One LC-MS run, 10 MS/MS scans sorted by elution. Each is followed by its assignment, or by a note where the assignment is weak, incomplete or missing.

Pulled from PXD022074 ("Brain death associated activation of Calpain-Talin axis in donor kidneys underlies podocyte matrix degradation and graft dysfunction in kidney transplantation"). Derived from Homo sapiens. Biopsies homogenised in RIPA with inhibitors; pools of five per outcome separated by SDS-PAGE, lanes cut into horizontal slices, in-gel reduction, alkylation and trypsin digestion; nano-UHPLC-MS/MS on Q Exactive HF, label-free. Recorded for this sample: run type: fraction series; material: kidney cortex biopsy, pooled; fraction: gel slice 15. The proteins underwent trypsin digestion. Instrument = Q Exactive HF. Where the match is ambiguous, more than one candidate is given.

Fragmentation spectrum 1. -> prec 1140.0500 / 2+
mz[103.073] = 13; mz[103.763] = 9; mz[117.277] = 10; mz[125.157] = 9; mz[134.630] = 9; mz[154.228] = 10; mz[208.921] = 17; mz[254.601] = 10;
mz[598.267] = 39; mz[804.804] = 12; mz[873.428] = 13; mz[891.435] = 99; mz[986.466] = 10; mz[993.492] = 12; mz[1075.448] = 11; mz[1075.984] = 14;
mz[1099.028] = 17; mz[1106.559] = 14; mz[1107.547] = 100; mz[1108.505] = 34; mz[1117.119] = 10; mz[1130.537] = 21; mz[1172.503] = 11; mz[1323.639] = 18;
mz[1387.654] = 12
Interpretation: RPMGQM[Oxidation]KPDDSKPPVYGAC[Carbamidomethyl]K isolated at M+1
Confidence: tentative
Other contenders: RPM[Oxidation]GQMKPDDSKPPVYGAC[Carbamidomethyl]K isolated at M+1 (speculative)
The site of the modification is ambiguous.
Matched peaks for the leading candidate: y5 at 598.27, y8 at 891.44, b18(2+) at 986.47, b9-64 at 993.49, y10 at 1106.56, prec-18(2+) at 1130.54, b10 at 1172.50, b12-64 at 1323.64, b12 at 1387.65

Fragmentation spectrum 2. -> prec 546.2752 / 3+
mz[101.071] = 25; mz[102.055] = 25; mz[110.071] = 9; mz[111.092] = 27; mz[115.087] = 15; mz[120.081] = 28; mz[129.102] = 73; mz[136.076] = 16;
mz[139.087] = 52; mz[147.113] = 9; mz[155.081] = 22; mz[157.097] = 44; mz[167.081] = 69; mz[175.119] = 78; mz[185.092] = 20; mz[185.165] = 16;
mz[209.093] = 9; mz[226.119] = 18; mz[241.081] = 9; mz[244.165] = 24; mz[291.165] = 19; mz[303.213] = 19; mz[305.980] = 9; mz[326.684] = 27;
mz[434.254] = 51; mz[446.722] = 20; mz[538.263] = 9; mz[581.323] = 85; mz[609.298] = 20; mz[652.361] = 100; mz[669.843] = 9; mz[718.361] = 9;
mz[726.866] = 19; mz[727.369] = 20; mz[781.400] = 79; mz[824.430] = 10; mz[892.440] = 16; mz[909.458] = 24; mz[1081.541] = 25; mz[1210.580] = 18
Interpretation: [Acetyl]-AANKEATQEAFMKR
Confidence: good
Matched peaks: imm Q at 101.07, imm E at 102.06, imm F at 120.08, a2 at 157.10, b2-18 at 167.08, y1 at 175.12, b2 at 185.09, y4(2+) at 291.17, y2 at 303.21, y5(2+) at 326.68, y3 at 434.25, y7-17(2+) at 446.72, b5-18 at 538.26, y4 at 581.32, b6-18 at 609.30, y5 at 652.36, y11(2+) at 669.84, y12-17(2+) at 718.36, y12(2+) at 726.87, y12(2+) iso1 at 727.37, y6 at 781.40, y7-17 at 892.44, y7 at 909.46, y9 at 1081.54, y10 at 1210.58

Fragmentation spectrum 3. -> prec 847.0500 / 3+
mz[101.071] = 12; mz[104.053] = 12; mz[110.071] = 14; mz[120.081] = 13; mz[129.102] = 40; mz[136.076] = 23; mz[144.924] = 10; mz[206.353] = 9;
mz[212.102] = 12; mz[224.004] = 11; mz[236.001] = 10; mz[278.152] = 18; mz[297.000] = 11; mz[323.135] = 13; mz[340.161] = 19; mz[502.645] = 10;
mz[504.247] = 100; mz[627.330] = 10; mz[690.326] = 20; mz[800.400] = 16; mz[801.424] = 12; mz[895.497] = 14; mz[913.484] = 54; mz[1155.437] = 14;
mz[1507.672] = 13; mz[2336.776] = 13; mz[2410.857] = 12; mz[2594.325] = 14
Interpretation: GLGLKSDELPNQM[Oxidation]SMDDWPEMK isolated at M+2
Confidence: speculative
Other contenders: GLGLKSDELPNQMSM[Oxidation]DDWPEMK isolated at M+2 (speculative); GLGLKSDELPN[Deamidated]QM[Oxidation]SMDDWPEMK isolated at M+1 (speculative)
Matched peaks for the leading candidate: imm Q at 101.07, imm M at 104.05, y1-18 at 129.10, int. PN at 212.10, y2 at 278.15, int. PNQ at 340.16, y4 at 504.25, y5 at 690.33

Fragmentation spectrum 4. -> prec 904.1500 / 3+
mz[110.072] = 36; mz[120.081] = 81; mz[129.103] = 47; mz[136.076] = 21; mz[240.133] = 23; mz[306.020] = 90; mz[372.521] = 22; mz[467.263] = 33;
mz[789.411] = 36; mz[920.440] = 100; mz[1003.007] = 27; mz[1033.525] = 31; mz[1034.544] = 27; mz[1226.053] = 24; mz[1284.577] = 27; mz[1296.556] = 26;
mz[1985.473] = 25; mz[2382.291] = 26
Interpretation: IPAANILGHENKGVYVLMSGLDLER isolated at M+1
Confidence: tentative
Other contenders: IPAANILGHEN[Deamidated]KGVYVLMSGLDLER (speculative)
The 1 Da shift has two readings: isotope or deamidation.
Matched peaks for the leading candidate: imm H at 110.07, imm Y at 136.08, int. PAA at 240.13, b5 at 467.26, y7 at 789.41, y8 at 920.44, y9 at 1033.53

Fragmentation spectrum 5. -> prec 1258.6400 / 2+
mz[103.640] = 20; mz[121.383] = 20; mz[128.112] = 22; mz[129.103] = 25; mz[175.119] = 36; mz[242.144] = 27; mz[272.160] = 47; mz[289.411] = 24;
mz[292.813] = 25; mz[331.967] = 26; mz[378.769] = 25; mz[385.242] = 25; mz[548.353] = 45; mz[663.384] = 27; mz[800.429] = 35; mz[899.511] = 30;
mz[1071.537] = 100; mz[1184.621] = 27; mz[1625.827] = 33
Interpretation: TGILMLNM[Oxidation]GGPETLGDVHDFLLR isolated at M+1
Confidence: tentative
Other contenders: TGILM[Oxidation]LNMGGPETLGDVHDFLLR isolated at M+1 (speculative)
The site of the modification is ambiguous.
Matched peaks for the leading candidate: y1 at 175.12, b3 at 272.16, b4 at 385.24, y4 at 548.35, y5 at 663.38, y6 at 800.43, y7 at 899.51, y9 at 1071.54, y10 at 1184.62, y15 at 1625.83

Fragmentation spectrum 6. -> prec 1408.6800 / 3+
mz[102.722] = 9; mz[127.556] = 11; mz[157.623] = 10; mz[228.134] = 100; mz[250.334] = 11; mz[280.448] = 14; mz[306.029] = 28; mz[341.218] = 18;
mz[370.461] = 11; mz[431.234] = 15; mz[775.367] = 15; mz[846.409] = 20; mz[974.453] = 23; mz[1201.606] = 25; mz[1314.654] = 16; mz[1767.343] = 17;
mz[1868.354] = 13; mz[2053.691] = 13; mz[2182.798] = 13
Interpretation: LNLFTTDEEEEQ[Deamidated]AALTRPEELSYEVINIQATQDQQR isolated at M+1
Confidence: tentative
Other contenders: LNLFTTDEEEEQAALTRPEELSYEVINIQATQDQQR isolated at M+2 (speculative); LNLFTTDEEEEQAALTRPEELSYEVIN[Deamidated]IQATQDQQR isolated at M+1 (speculative)
The 1 Da shift has two readings: isotope or deamidation.
Matched peaks for the leading candidate: b2 at 228.13, b3 at 341.22, y3 at 431.23, y6 at 775.37, y7 at 846.41, y8 at 974.45, y10 at 1201.61, y11 at 1314.65, y30(2+) at 1767.34, y32(2+) at 1868.35

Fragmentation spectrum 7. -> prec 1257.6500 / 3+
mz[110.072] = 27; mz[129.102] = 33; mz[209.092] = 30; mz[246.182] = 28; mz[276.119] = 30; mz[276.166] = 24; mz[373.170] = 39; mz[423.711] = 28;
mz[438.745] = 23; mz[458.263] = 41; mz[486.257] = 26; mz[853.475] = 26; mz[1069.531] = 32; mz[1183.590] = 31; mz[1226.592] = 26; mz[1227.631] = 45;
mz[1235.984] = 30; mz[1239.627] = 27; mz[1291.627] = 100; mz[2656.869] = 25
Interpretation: LGSDIKLEDSLWVSLTDQHVQLPMAM[Oxidation]TAENLAVK isolated at M+2
Confidence: speculative
Other contenders: LGSDIKLEDSLWVSLTDQHVQLPM[Oxidation]AMTAENLAVK isolated at M+2 (speculative)
The site of the modification is ambiguous.
Matched peaks for the leading candidate: imm H at 110.07, y1-18 at 129.10, y2 at 246.18, b4 at 373.17, b5 at 486.26, b19(2+) at 1069.53, y12-64 at 1227.63, b22(2+) at 1239.63, y12 at 1291.63

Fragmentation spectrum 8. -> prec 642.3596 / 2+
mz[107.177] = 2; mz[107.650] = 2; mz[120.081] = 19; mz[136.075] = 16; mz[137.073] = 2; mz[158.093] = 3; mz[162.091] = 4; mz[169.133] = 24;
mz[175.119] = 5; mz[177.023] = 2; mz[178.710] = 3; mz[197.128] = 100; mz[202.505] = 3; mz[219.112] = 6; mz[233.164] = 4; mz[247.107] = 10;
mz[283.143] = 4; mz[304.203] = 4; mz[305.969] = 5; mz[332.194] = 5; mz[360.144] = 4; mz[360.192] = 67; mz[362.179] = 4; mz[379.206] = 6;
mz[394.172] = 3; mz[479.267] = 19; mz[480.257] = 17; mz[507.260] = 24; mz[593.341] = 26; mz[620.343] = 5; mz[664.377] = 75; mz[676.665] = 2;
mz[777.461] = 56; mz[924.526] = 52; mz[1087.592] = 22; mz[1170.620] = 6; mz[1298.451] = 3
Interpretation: [Delta:H(2)C(2)]-LGYFLALTGFR
Confidence: fair
Matched peaks: imm F at 120.08, imm Y at 136.08, y1-17 at 158.09, a2 at 169.13, y1 at 175.12, b2 at 197.13, a3 at 332.19, b3 at 360.19, y3-17 at 362.18, y3 at 379.21, a4 at 479.27, y4 at 480.26, b4 at 507.26, y5 at 593.34, b5 at 620.34, y6 at 664.38, y7 at 777.46, y8 at 924.53, y9 at 1087.59

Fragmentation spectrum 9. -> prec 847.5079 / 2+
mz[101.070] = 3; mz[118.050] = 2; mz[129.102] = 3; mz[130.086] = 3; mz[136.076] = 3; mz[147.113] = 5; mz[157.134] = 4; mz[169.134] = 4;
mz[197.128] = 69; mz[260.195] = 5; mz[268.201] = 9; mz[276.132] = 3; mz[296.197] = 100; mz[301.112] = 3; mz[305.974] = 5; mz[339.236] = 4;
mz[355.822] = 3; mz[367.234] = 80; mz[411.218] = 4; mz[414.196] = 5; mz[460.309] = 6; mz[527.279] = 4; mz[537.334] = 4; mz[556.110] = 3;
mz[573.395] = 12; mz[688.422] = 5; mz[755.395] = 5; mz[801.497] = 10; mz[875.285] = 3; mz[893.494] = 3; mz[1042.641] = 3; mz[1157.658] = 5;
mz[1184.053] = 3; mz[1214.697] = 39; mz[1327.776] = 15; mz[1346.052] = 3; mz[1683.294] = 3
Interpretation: [Delta:H(2)C(2)]-IGVAIGDQILDLSIIK
Confidence: good
Matched peaks: imm Q at 101.07, y1-18 at 129.10, y1-17 at 130.09, y1 at 147.11, a2 at 169.13, b2 at 197.13, y2 at 260.20, a3 at 268.20, b3 at 296.20, int. GDQ at 301.11, a4 at 339.24, b4 at 367.23, int. IGDQ at 414.20, y4 at 460.31, b6 at 537.33, y5 at 573.40, y6 at 688.42, y7 at 801.50, b9 at 893.49, y9 at 1042.64, y10 at 1157.66, y11 at 1214.70, y12 at 1327.78

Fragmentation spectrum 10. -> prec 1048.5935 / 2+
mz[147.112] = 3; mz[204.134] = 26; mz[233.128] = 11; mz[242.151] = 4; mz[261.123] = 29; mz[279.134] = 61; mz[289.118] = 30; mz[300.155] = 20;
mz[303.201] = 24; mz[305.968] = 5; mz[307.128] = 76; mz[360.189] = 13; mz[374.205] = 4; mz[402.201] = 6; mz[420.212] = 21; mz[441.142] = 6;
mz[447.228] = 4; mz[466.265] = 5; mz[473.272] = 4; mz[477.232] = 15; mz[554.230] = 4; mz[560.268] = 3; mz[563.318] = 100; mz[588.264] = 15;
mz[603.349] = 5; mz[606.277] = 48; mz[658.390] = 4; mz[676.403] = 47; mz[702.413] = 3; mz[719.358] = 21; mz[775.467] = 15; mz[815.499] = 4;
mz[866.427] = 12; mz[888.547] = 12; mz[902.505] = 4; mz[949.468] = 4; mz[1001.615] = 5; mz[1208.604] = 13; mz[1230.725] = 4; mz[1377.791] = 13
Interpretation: [Acetyl]-TYIGEIFTQILVLPYVGK
Confidence: good
Matched peaks: y1 at 147.11, y2 at 204.13, int. PY-28 at 233.13, int. QI at 242.15, int. PY at 261.12, a2 at 279.13, b2-18 at 289.12, int. IGE at 300.16, y3 at 303.20, b2 at 307.13, int. PYV at 360.19, int. LPY at 374.21, b3-18 at 402.20, b3 at 420.21, y4 at 466.27, int. VLPY at 473.27, b4 at 477.23, y5 at 563.32, b5-18 at 588.26, b5 at 606.28, y6 at 676.40, b6 at 719.36, y7 at 775.47, b7 at 866.43, y8 at 888.55, b8-18 at 949.47, b10 at 1208.60, y11 at 1230.73, y12 at 1377.79